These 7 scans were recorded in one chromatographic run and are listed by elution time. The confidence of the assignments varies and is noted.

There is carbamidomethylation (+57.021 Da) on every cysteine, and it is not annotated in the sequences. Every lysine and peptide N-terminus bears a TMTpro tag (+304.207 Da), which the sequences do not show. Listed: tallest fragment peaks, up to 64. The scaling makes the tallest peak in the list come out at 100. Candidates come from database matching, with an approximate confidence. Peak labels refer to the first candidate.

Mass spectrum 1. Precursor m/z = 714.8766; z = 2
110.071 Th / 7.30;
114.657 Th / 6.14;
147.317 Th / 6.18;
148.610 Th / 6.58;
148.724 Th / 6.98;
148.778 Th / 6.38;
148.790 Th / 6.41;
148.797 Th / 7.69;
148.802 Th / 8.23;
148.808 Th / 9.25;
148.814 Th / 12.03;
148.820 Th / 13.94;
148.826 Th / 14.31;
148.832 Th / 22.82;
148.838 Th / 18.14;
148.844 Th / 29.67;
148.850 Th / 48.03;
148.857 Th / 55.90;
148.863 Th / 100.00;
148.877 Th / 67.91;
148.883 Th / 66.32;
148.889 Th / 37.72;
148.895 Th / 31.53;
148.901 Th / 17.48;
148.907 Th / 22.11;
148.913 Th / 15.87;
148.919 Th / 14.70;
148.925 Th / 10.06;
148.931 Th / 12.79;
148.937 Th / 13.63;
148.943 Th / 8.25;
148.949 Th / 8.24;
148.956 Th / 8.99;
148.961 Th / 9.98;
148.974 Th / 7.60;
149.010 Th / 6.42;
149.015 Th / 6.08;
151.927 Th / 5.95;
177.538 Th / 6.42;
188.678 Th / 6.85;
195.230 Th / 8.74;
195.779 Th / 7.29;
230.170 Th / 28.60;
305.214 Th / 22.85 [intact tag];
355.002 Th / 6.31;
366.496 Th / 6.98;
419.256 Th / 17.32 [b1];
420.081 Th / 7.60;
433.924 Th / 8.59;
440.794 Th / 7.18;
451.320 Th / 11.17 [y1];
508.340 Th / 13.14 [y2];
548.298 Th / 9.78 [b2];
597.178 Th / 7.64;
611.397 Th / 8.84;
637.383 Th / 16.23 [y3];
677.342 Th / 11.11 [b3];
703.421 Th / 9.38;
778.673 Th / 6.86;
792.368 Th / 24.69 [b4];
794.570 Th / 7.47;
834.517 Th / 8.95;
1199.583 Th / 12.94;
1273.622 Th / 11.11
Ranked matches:
1. NEEDEGK, 0.90
Formula: C47[13C]14H99N11[15N]4O23 | Share of listed intensity explained: 12% | Precursor neutral mass: 1427.739 Da

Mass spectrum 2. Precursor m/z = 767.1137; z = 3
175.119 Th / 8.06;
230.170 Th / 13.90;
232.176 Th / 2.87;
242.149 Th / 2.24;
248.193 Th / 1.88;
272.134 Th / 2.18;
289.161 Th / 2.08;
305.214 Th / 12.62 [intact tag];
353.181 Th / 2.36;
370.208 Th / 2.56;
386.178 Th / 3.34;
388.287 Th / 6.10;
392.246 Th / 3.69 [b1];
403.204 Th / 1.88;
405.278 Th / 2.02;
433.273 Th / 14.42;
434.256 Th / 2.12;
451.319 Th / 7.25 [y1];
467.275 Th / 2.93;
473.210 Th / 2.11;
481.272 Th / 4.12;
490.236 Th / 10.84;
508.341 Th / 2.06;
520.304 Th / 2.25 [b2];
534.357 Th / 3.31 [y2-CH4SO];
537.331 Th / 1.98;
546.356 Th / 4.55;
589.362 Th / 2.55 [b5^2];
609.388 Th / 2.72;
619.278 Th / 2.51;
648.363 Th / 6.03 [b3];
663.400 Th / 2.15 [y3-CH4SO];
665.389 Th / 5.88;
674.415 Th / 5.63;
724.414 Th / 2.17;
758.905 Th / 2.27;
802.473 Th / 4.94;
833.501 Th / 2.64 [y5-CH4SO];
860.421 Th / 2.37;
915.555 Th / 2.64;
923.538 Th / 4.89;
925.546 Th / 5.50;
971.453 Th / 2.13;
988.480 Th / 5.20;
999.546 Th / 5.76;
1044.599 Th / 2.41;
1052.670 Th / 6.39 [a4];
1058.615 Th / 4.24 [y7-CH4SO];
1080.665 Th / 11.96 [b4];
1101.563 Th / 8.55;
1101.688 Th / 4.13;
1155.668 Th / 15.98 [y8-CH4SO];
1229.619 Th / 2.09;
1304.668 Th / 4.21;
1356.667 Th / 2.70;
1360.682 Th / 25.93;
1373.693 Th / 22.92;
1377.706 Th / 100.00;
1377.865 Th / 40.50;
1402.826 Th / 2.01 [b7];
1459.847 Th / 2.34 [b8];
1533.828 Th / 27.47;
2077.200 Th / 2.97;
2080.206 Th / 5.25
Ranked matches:
1. SQQKPPQGIEM[Oxidation]K, 0.90
Formula: C82[13C]21H174N20[15N]6O29S | Share of listed intensity explained: 18% | Precursor neutral mass: 2298.319 Da
Apparently also in the isolation window: QIQQLESNNR/2 at m/z 767.42, with 175.119 y1; 289.161 y2; 403.204 y3; 490.236 y4; 546.356 b2; 619.278 y5; 674.415 b3; 802.473 b4; 860.421 y7; 915.555 b5; 988.480 y8; 1044.599 b6; 1101.563 y9

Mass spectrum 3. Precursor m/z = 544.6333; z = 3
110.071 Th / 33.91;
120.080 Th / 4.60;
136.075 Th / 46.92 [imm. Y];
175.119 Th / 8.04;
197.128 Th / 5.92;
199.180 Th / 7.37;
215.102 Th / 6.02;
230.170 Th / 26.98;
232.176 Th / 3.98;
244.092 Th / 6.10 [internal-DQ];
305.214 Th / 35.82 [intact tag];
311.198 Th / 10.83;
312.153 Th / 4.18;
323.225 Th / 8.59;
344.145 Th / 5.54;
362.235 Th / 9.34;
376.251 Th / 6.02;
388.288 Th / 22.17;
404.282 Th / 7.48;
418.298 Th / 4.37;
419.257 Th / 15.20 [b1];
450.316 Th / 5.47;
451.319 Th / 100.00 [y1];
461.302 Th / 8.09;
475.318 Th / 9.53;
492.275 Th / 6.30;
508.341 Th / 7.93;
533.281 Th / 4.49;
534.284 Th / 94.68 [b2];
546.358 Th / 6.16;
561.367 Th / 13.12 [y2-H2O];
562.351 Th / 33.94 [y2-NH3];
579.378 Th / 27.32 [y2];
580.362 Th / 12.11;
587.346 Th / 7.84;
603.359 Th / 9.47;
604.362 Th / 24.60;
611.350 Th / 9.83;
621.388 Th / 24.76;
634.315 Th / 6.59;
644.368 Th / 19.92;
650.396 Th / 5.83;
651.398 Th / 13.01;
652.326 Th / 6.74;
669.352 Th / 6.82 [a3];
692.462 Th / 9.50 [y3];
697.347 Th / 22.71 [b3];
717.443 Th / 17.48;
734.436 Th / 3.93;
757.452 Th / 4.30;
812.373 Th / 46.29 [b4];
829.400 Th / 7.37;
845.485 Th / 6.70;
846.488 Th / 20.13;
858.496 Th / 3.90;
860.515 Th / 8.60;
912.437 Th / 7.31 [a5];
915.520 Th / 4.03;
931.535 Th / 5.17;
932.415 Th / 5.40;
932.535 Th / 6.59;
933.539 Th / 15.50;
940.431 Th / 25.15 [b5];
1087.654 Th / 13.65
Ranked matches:
1. NDYDQLQK, 0.99
Formula: C59[13C]14H116N14[15N]4O23 | Share of listed intensity explained: 50% | Precursor neutral mass: 1630.878 Da
Apparently also in the isolation window: VAEIEHAEK/3 at m/z 545.32, with 475.318 b2; 580.362 y2; 604.362 b3; 651.398 y3; 717.443 b4; 846.488 b5

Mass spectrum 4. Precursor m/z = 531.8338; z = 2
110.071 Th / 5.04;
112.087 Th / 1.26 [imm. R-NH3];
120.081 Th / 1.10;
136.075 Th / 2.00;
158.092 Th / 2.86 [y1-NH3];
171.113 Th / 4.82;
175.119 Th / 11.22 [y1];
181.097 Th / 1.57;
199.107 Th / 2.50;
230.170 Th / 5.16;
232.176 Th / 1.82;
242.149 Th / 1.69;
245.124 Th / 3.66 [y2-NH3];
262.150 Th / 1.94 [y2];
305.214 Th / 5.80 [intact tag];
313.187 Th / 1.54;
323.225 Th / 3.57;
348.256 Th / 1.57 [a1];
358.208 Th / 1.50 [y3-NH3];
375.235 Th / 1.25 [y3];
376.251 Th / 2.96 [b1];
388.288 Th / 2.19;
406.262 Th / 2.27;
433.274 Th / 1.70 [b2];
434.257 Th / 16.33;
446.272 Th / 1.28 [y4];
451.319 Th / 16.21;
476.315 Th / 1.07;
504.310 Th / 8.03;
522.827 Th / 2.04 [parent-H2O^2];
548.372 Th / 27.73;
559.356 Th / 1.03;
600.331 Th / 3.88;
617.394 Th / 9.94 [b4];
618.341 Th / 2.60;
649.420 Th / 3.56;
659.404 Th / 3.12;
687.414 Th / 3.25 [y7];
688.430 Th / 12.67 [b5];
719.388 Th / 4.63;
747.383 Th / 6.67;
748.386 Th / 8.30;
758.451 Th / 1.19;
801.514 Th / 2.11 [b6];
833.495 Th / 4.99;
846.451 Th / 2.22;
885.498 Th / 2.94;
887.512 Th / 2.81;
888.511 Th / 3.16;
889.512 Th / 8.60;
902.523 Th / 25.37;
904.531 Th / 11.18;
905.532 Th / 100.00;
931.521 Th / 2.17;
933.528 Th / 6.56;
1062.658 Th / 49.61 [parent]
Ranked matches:
1. AGLAAISR, 0.70
2. AGALAISR, 0.20
Precursor neutral mass: 1061.653 Da

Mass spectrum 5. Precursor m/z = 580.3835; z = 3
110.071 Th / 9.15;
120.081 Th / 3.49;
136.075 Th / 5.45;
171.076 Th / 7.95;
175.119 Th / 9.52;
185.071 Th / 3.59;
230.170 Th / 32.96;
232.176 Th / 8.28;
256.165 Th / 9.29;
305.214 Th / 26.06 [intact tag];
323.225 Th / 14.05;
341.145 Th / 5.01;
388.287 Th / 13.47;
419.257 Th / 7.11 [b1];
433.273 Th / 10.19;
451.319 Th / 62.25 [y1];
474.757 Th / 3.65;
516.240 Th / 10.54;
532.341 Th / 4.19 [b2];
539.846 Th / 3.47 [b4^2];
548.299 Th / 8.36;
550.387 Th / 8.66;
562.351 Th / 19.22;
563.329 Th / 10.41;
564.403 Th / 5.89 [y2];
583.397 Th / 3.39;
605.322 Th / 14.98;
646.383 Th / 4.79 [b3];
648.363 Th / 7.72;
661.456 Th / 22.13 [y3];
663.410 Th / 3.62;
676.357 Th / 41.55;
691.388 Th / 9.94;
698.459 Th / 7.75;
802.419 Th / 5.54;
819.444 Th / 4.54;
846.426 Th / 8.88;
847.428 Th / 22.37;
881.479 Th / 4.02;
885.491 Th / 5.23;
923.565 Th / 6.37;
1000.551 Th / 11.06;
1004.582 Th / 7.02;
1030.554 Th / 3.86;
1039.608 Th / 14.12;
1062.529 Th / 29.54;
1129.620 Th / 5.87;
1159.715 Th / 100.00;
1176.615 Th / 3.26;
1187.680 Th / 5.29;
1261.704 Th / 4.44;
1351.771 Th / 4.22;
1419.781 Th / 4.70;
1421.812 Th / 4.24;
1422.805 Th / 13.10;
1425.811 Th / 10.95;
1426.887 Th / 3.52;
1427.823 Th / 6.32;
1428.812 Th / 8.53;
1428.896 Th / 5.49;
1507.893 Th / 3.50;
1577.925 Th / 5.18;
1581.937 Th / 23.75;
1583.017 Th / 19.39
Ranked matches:
1. NLNKPIK, 0.80
2. NINKPLK, 0.10
Precursor neutral mass: 1738.129 Da

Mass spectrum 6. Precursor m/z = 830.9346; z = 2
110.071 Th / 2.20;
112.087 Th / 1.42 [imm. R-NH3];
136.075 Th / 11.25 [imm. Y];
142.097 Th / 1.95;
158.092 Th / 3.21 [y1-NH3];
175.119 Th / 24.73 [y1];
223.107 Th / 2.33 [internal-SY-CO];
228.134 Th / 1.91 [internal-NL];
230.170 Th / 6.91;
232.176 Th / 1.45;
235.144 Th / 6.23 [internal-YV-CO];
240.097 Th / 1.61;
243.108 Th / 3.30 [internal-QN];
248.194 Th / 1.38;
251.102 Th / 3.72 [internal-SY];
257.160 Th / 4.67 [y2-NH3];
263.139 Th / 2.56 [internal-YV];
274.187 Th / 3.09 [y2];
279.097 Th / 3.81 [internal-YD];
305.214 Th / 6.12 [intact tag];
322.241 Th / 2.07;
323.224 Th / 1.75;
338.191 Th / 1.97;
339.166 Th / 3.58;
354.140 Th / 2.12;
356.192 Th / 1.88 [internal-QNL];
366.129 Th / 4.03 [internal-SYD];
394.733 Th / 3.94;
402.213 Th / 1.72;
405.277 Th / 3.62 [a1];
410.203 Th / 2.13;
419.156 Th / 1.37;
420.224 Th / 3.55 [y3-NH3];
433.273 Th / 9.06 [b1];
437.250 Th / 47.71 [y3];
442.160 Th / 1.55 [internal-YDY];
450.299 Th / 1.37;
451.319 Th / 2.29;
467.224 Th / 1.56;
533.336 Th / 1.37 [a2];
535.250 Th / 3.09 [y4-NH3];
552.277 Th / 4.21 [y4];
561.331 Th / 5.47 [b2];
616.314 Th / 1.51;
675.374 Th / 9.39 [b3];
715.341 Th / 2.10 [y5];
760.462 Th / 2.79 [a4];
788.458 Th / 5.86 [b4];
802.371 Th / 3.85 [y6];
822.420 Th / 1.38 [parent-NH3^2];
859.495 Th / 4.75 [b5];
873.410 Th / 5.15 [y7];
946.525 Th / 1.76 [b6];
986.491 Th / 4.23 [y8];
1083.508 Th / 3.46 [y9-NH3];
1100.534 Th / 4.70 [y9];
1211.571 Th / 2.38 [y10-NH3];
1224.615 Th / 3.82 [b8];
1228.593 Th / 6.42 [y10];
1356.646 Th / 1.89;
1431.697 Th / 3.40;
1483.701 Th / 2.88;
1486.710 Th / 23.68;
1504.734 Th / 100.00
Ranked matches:
1. QQNLASYDYVR, 0.99
Formula: C67[13C]7H114N18[15N]2O23 | Share of listed intensity explained: 56% | Precursor neutral mass: 1659.855 Da

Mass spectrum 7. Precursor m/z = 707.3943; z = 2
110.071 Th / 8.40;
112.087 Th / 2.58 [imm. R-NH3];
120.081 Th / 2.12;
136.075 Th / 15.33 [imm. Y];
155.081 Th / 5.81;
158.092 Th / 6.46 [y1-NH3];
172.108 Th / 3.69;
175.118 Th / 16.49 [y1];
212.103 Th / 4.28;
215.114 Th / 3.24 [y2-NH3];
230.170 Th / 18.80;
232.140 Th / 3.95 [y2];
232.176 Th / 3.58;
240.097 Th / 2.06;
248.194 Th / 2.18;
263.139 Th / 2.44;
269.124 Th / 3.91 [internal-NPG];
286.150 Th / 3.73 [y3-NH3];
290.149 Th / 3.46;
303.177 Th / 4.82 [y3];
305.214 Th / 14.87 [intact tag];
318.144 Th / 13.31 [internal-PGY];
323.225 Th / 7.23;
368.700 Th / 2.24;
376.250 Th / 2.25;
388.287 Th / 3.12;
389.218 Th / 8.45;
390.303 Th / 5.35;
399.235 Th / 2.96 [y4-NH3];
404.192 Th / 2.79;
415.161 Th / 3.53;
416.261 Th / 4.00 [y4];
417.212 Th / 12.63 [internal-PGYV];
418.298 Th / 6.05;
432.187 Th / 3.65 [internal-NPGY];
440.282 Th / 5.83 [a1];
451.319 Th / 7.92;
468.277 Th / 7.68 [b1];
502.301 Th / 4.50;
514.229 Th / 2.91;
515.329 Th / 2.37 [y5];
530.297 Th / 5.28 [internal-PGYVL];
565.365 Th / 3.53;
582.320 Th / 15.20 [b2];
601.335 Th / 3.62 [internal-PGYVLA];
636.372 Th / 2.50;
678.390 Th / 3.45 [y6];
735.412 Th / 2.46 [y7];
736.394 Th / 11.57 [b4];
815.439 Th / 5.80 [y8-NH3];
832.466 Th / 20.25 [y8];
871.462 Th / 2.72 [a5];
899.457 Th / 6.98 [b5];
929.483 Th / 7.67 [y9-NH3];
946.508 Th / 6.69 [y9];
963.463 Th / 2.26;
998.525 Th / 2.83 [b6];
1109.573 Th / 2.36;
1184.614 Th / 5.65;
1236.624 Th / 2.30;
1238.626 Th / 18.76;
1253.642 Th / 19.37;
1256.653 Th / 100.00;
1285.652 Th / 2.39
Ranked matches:
1. YNPGYVLAGR, 0.99
Formula: C59[13C]7H101N15[15N]2O17 | Share of listed intensity explained: 45% | Precursor neutral mass: 1412.774 Da

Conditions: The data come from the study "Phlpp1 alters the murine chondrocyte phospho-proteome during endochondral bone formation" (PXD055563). The sample was taken from Mus musculus. Recorded for this sample: material: chondrocytes; extract: total protein (unenriched); fraction: 09. Enzyme: trypsin. Run on Orbitrap Fusion Lumos.